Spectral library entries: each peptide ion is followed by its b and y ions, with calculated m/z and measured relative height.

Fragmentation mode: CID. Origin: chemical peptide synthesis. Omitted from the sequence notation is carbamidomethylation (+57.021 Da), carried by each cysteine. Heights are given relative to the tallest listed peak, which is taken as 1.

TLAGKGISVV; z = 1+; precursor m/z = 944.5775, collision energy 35
286.176 0.007 (b_3); 343.198 0.023 (b_4); 417.271 0.001 (y_4);
471.293 0.123 (b_5); 474.292 0.005 (y_5); 528.314 0.093 (b_6);
602.387 0.055 (y_6); 641.398 0.491 (b_7); 659.409 0.151 (y_7);
728.430 0.195 (b_8); 730.446 0.162 (y_8); 827.499 1.000 (b_9);
843.530 0.004 (y_9)

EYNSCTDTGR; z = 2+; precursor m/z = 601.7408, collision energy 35
175.119 0.030 (y_1); 232.140 0.271 (y_2); 275.135 0.181 (y_5^2+);
293.113 0.122 (b_2); 333.188 0.519 (y_3); 355.150 0.023 (y_6^2+);
398.666 0.040 (y_7^2+); 407.156 0.073 (b_3); 448.215 0.733 (y_4);
455.688 0.368 (y_8^2+); 494.188 0.096 (b_4); 537.219 0.035 (y_9^2+);
549.263 1.000 (y_5); 654.219 0.072 (b_5); 709.293 0.666 (y_6);
755.266 0.020 (b_6); 796.325 0.830 (y_7); 870.293 0.087 (b_7);
910.368 0.486 (y_8); 971.341 0.018 (b_8); 1028.363 0.023 (b_9);
1073.432 0.031 (y_9)

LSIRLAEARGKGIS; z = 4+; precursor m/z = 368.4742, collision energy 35
106.050 0.019 (y_1); 201.123 1.000 (b_2); 202.629 0.085 (y_4^2+);
206.462 0.001 (y_6^3+); 219.134 0.024 (y_2); 230.142 0.002 (y_7^3+);
231.140 0.009 (y_5^2+); 235.658 0.167 (b_4^2+); 273.156 0.007 (y_8^3+);
276.155 0.014 (y_3); 292.200 0.158 (b_5^2+); 314.207 0.155 (b_3);
327.719 0.093 (b_6^2+); 334.529 0.022 (y_10^3+); 337.542 0.018 (b_9^3+);
356.549 0.008 (b_10^3+); 386.563 0.004 (y_11^3+); 399.247 0.017 (b_11^3+);
409.230 0.956 (y_8^2+); 427.758 0.063 (b_8^2+); 444.749 0.233 (y_9^2+);
461.272 0.057 (y_5); 470.309 0.100 (b_4); 501.291 0.261 (y_10^2+);
505.809 0.008 (b_9^2+); 534.320 0.010 (b_10^2+); 579.341 0.021 (y_11^2+);
583.393 0.681 (b_5); 598.367 0.068 (b_11^2+); 626.878 0.267 (b_12^2+);
635.883 0.012 (y_12^2+); 654.430 0.054 (b_6); 679.399 0.008 (y_13^2+);
683.420 0.001 (b_13^2+); 688.410 0.006 (y_7); 783.472 0.021 (b_7);
817.453 0.002 (y_8); 854.509 0.001 (b_8); 888.490 0.001 (y_9)

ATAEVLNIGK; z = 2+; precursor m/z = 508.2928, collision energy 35
147.113 0.011 (y_1); 173.092 0.223 (b_2); 204.134 0.224 (y_2);
244.129 0.036 (b_3); 317.218 0.191 (y_3); 322.211 0.002 (y_6^2+);
373.172 0.278 (b_4); 386.732 0.007 (y_7^2+); 422.250 0.469 (y_8^2+);
431.261 0.757 (y_4); 472.240 0.463 (b_5); 472.774 0.247 (y_9^2+);
544.345 0.922 (y_5); 585.324 0.398 (b_6); 643.414 0.672 (y_6);
699.367 0.096 (b_7); 772.456 0.485 (y_7); 812.451 0.214 (b_8);
843.493 1.000 (y_8); 869.473 0.078 (b_9); 944.541 0.011 (y_9)

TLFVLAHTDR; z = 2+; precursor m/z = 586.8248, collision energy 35
175.119 0.043 (y_1); 215.139 0.092 (b_2); 290.146 0.029 (y_2);
300.148 0.011 (y_5^2+); 356.690 0.069 (y_6^2+); 362.207 0.270 (b_3);
391.194 0.146 (y_3); 391.732 0.021 (b_7^2+); 406.225 0.081 (y_7^2+);
461.276 0.169 (b_4); 479.759 1.000 (y_8^2+); 528.253 0.416 (y_4);
536.301 0.062 (y_9^2+); 574.360 0.091 (b_5); 599.290 0.557 (y_5);
645.397 0.063 (b_6); 712.374 0.610 (y_6); 782.456 0.076 (b_7);
811.442 0.349 (y_7); 883.504 0.035 (b_8); 958.510 0.365 (y_8);
998.531 0.109 (b_9)

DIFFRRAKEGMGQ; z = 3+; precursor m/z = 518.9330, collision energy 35
147.076 0.011 (y_1); 204.098 0.027 (y_2); 229.118 0.024 (b_2);
325.152 0.001 (y_6^2+); 335.138 0.003 (y_3); 340.182 0.001 (b_5^2+);
360.671 0.003 (y_7^2+); 376.187 0.006 (b_3); 392.160 0.005 (y_4);
418.232 0.015 (b_6^2+); 438.721 0.011 (y_8^2+); 453.751 0.034 (b_7^2+);
517.798 0.001 (b_8^2+); 521.202 0.001 (y_5); 523.255 0.001 (b_4);
582.320 0.053 (b_9^2+); 610.830 0.028 (b_10^2+); 649.297 0.008 (y_6);
663.840 0.072 (y_11^2+); 676.351 0.378 (b_11^2+); 679.356 0.008 (b_5);
704.861 1.000 (b_12^2+); 720.334 0.009 (y_7); 720.382 0.009 (y_12^2+);
835.457 0.001 (b_6); 876.436 0.001 (y_8); 906.494 0.002 (b_7);
1034.589 0.001 (b_8); 1163.632 0.001 (b_9); 1179.605 0.001 (y_10);
1220.653 0.001 (b_10)

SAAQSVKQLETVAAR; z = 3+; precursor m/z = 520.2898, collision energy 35
159.076 0.070 (b_2); 159.100 0.070 (y_3^2+); 175.119 0.110 (y_1);
208.634 0.026 (y_4^2+); 230.114 0.106 (b_3); 246.156 0.208 (y_2);
259.158 0.093 (y_5^2+); 317.193 0.785 (y_3); 323.680 0.039 (y_6^2+);
358.172 0.145 (b_4); 380.222 0.071 (y_7^2+); 400.717 0.194 (b_8^2+);
416.262 0.435 (y_4); 444.251 0.220 (y_8^2+); 445.204 0.112 (b_5);
457.259 0.722 (b_9^2+); 508.298 1.000 (y_9^2+); 517.309 0.180 (y_5);
544.273 0.157 (b_6); 572.304 0.605 (b_11^2+); 601.349 0.412 (y_11^2+);
621.838 0.463 (b_12^2+); 646.352 0.505 (y_6); 657.357 0.457 (b_13^2+);
665.378 0.206 (y_12^2+); 672.367 0.060 (b_7); 692.875 0.160 (b_14^2+);
700.896 0.357 (y_13^2+); 736.415 0.006 (y_14^2+); 759.436 0.038 (y_7);
800.426 0.283 (b_8); 887.495 0.004 (y_8); 913.510 0.114 (b_9);
1015.589 0.014 (y_9); 1042.553 0.062 (b_10); 1114.658 0.002 (y_10);
1143.600 0.011 (b_11)

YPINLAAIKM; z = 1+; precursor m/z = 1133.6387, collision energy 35
374.207 0.028 (b_3); 391.237 0.025 (y_3); 462.274 0.033 (y_4);
488.250 0.088 (b_4); 533.312 0.087 (y_5); 601.334 0.214 (b_5);
646.396 0.137 (y_6); 672.372 0.199 (b_6); 743.409 0.416 (b_7);
760.439 0.151 (y_7); 856.493 1.000 (b_8); 873.523 0.069 (y_8);
970.575 0.026 (y_9); 984.588 0.419 (b_9)

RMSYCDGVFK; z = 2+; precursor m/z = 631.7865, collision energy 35
288.149 0.016 (b_2); 294.181 0.337 (y_2); 349.641 0.007 (b_5^2+);
363.168 0.001 (y_6^2+); 375.181 0.026 (b_3); 393.250 0.027 (y_3);
407.155 0.012 (b_6^2+); 435.665 0.017 (b_7^2+); 450.271 0.641 (y_4);
485.199 0.056 (b_8^2+); 538.244 0.054 (b_4); 553.736 0.013 (y_9^2+);
558.734 0.038 (b_9^2+); 565.298 0.046 (y_5); 698.275 0.052 (b_5);
725.329 0.012 (y_6); 813.302 0.937 (b_6); 870.323 0.206 (b_7);
888.392 0.032 (y_7); 969.392 1.000 (b_8); 975.424 0.030 (y_8);
1106.464 0.072 (y_9); 1116.460 0.515 (b_9)

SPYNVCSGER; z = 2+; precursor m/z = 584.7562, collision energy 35
175.119 0.019 (y_1); 185.092 0.035 (b_2); 304.162 0.021 (y_2);
348.155 0.105 (b_3); 354.161 0.008 (y_6^2+); 361.183 0.093 (y_3);
411.182 0.005 (y_7^2+); 448.215 0.263 (y_4); 462.198 0.149 (b_4);
492.714 0.290 (y_8^2+); 541.240 0.437 (y_9^2+); 561.267 0.294 (b_5);
608.246 1.000 (y_5); 707.314 0.519 (y_6); 721.297 0.049 (b_6);
808.329 0.023 (b_7); 821.357 0.598 (y_7); 865.351 0.006 (b_8);
984.420 0.303 (y_8); 994.393 0.031 (b_9); 1081.473 0.004 (y_9)

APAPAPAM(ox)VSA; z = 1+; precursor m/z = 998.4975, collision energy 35
337.187 0.027 (b_4); 408.224 0.041 (b_5); 423.191 0.014 (y_4);
494.228 0.003 (y_5); 576.314 0.068 (b_7); 591.281 0.562 (y_6);
662.318 0.010 (y_7); 723.349 0.086 (b_8); 759.371 1.000 (y_8);
822.418 0.253 (b_9); 830.408 0.277 (y_9); 909.450 0.143 (b_10);
927.460 0.059 (y_10)

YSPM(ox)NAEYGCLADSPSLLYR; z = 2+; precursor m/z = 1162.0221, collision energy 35
338.182 0.048 (y_2); 348.155 0.004 (b_3); 451.266 0.147 (y_3);
495.191 0.029 (b_4); 564.350 0.053 (y_4); 609.234 0.024 (b_5);
651.382 0.041 (y_5); 676.337 0.009 (y_12^2+); 680.271 0.043 (b_6);
748.435 0.667 (y_6); 809.313 0.075 (b_7); 822.390 0.003 (y_14^2+);
835.467 1.000 (y_7); 950.494 0.434 (y_8); 972.377 0.117 (b_8);
988.448 0.009 (y_17^2+); 1021.531 0.440 (y_9); 1029.398 0.206 (b_9);
1134.615 0.198 (y_10); 1189.429 0.038 (b_10); 1294.646 0.133 (y_11);
1302.513 0.143 (b_11); 1351.667 0.662 (y_12); 1373.550 0.137 (b_12);
1488.577 0.325 (b_13); 1514.731 0.518 (y_13); 1575.609 0.127 (b_14);
1643.773 0.241 (y_14); 1672.662 0.004 (b_15); 1714.811 0.072 (y_15);
1759.694 0.012 (b_16); 1828.853 0.075 (y_16); 1872.778 0.043 (b_17);
1975.889 0.004 (y_17); 1985.862 0.029 (b_18)

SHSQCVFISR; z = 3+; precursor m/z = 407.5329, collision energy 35
175.119 0.010 (y_1); 188.121 0.017 (y_3^2+); 220.598 0.004 (b_4^2+);
225.098 0.004 (b_2); 261.655 0.287 (y_4^2+); 300.613 0.057 (b_5^2+);
311.190 0.030 (y_5^2+); 312.130 0.010 (b_3); 350.148 1.000 (b_6^2+);
375.235 0.288 (y_3); 391.205 0.027 (y_6^2+); 423.682 0.329 (b_7^2+);
440.189 0.010 (b_4); 455.234 0.003 (y_7^2+); 480.224 0.070 (b_8^2+);
498.750 0.003 (y_8^2+); 522.303 0.945 (y_4); 600.219 0.073 (b_5);
621.372 0.030 (y_5); 699.288 0.115 (b_6); 781.403 0.001 (y_6);
846.356 0.016 (b_7)

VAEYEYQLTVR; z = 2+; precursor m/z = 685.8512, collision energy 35
274.187 0.185 (y_2); 300.155 0.164 (b_3); 375.235 0.550 (y_3);
390.224 0.006 (y_6^2+); 454.745 0.013 (y_7^2+); 463.219 0.136 (b_4);
488.319 0.548 (y_4); 536.277 0.062 (y_8^2+); 592.261 0.313 (b_5);
600.798 0.243 (y_9^2+); 616.378 0.468 (y_5); 636.317 0.095 (y_10^2+);
755.325 0.179 (b_6); 779.441 1.000 (y_6); 883.383 0.254 (b_7);
908.484 0.721 (y_7); 996.467 0.348 (b_8); 1071.547 0.718 (y_8);
1097.515 0.120 (b_9); 1196.583 0.048 (b_10); 1200.589 0.263 (y_9);
1271.627 0.046 (y_10)